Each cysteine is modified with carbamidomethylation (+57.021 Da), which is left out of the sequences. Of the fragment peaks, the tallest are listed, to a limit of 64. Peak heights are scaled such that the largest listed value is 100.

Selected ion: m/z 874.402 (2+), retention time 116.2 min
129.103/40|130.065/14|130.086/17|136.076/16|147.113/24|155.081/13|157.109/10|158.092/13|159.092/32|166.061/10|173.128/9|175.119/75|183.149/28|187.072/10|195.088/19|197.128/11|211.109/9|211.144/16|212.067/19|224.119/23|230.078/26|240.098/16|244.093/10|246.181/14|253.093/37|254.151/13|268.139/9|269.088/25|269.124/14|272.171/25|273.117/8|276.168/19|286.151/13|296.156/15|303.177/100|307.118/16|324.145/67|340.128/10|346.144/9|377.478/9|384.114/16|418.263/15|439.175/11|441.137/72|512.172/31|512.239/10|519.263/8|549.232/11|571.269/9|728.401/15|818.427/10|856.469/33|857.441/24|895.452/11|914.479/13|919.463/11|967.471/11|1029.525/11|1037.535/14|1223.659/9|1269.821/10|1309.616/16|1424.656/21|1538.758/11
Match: WHDSTAMLSAMVDQR, 90%
Intensity explained: 32%; Cleavages seen: 5 of 14; Protein match: Intraflagellar transport protein 80 (CHLRE_03g204150v5, A5Z0S9); Protein positions: 509-523; Order not fixed by the main ion series: W1-H2, S4-M7, L8-D13
Peak assignments:
  303.18 y2
  175.12 y1
  324.15 b2
  159.09 imm(W)
  1424.66 y13
  1309.62 y12
  296.16 a2
  158.09 y1-NH3
  286.15 y2-NH3
  439.18 b3
  919.46 y8
  340.13 int HDS
  157.11 y1-H2O
  346.14 int MVD

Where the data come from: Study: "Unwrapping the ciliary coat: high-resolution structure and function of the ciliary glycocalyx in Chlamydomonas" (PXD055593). Organism: Chlamydomonas reinhardtii. The study characterises the ciliary glycocalyx of Chlamydomonas reinhardtii, whose main component is the mucin-like glycoprotein FMG1B, using cryo-EM, cryo-ET and proteomics, and compares wild type with fmg1b and fmg1a-fmg1b mutants. The runs deposited here are in-source CID LC-MS/MS analyses of isolated cilia from the wild-type strain, used to identify N-glycosites of FMG1B. Sample conditions: strain: M32; genotype: wild type; material: isolated cilia. Digestion was done with trypsin. Spectra were recorded on Q Exactive HF using HCD fragmentation.